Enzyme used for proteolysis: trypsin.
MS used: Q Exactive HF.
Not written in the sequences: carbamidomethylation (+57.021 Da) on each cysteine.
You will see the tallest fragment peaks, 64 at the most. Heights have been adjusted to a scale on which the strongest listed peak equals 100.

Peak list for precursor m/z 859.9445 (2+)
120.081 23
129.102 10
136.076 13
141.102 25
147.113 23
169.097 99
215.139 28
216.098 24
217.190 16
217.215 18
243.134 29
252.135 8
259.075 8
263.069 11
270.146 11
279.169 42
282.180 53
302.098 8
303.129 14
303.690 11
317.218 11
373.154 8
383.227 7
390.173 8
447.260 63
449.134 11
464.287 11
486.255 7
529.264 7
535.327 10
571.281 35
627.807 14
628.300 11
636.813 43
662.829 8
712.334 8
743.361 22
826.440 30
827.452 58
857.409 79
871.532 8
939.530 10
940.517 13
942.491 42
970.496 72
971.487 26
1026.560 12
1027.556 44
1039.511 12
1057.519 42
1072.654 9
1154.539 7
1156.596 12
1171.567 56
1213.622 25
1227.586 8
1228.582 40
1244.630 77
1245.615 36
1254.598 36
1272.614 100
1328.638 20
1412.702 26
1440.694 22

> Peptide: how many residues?
16 residues.

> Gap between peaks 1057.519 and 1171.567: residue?
The step is 114.048; asparagine (N) has residue mass 114.043 and matches it.

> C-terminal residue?
F (phenylalanine).

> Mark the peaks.
279.169 is y(2) +LF, 447.260 is y(4) +PA, 571.281 is b(5), 743.361 is b(7) +TA, 857.409 is b(8) +N, 970.496 is b(9) +I, 1057.519 is b(10) +S, 529.264 is b(10)++, 1171.567 is b(11) +N, 1272.614 is b(12) +T, 636.813 is b(12)++, 1440.694 is b(14) +PA, 1245.615 is y(12)-H2O, 1039.511 is b(10)-H2O, 1154.539 is b(11)-NH3, 1254.598 is b(12)-H2O, 627.807 is b(12)-H2O++, 628.300 is b(12)-NH3++, 712.334 is b(14)-NH3++, 1412.702 is a(14), 141.102 is int. PA-CO, 169.097 is int. PA, 215.139 is int. EL-CO, 216.098 is int. NT, 243.134 is int. EL, 252.135 is int. TPA-H2O, 270.146 is int. TPA, 282.180 is int. PAL, 303.129 is int. SNT, 383.227 is int. TPAL, 120.081 is imm(F)

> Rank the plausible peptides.
- RGELDTANISNTPALF - 0.99

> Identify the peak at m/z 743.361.
It is b(7) at m/z 743.361: the first 7 residues (RGELDTA), charge 1+.

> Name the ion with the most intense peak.
The peak at m/z 1272.614 is the ion b(12), which here means the first 12 residues (RGELDTANISNT), charge 1+.

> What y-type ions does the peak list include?
y2 and y4.

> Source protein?
Peptide ABC transporter substrate-binding protein (IGS65_006550, A0AAX1K1D8), residues 266 to 281.